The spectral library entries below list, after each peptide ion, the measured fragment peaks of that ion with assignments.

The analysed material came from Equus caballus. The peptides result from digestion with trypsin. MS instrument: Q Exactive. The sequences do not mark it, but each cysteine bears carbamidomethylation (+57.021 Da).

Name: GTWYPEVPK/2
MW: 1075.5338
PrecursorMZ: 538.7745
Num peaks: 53
130.065 81
130.086 28 y1-NH3
131.082 75 a2
132.081 113
136.076 154 immonium Y
141.065 31 b2-H2O
147.113 104 y1
156.081 30
159.077 67 b2
159.092 999 immonium W
170.060 65
175.119 65
178.086 25
187.087 77
198.087 19
199.108 48 internal PE-CO
217.134 77
223.108 38
226.155 96 y2-H2O
227.103 294 internal PE
233.129 17 internal YP-CO
238.097 16
244.166 465 y2
245.128 17
250.122 27
260.106 29
260.139 16 internal TW-CO
261.123 32 internal YP
266.092 37
277.134 27
288.134 17 internal TW
298.177 16
299.151 27
301.058 16
303.941 24
305.128 68
309.135 22
322.155 111
326.171 166 internal PEV
327.145 100 b3-H2O
333.123 30
343.234 81 y3
345.155 17 b3
390.166 77 internal YPE
409.231 29
461.239 40
489.235 57 internal YPEV
496.264 20
569.330 227 y5
583.295 96
730.365 66
732.392 62 y6
827.415 38
ID confidence: very high